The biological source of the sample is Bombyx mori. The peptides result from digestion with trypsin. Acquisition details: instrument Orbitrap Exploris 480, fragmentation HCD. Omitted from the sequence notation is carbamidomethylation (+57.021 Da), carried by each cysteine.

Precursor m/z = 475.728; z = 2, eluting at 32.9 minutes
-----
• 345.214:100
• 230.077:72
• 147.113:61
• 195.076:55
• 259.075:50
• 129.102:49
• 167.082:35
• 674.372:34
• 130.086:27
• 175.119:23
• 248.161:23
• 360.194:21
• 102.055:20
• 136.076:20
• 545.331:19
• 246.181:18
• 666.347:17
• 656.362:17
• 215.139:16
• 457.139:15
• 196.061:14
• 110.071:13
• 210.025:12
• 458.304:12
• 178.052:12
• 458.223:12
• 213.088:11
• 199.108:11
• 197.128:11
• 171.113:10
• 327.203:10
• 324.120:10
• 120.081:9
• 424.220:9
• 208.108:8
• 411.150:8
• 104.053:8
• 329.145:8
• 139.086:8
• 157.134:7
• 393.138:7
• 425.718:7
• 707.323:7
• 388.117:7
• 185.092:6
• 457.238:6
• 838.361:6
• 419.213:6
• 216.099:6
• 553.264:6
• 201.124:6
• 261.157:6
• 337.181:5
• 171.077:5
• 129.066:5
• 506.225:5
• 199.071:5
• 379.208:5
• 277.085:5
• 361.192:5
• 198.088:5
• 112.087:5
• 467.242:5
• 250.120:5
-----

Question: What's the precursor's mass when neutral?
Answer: 949.441 Da. Working: subtract the proton mass 1.00728 from the m/z, then multiply by 2.

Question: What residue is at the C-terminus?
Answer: Lysine, written K.

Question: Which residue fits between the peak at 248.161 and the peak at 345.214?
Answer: The gap amounts to 97.053; the matching residue is proline (P) at residue mass 97.053.

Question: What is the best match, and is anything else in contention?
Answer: EM[Oxidation]ESLPTK
Assignment confidence: near certain

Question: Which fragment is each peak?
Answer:
* 345.21 = y_3
* 147.11 = y_1
* 259.08 = b_2-H2O
* 129.10 = y_1-H2O
* 674.37 = y_6
* 130.09 = y_1-NH3
* 248.16 = y_2
* 102.06 = a_1
* 545.33 = y_5
* 656.36 = y_6-H2O
* 213.09 = b_2-CH4SO
* 327.20 = y_3-H2O
* 104.05 = M immonium
* 388.12 = b_3-H2O
* 277.09 = b_2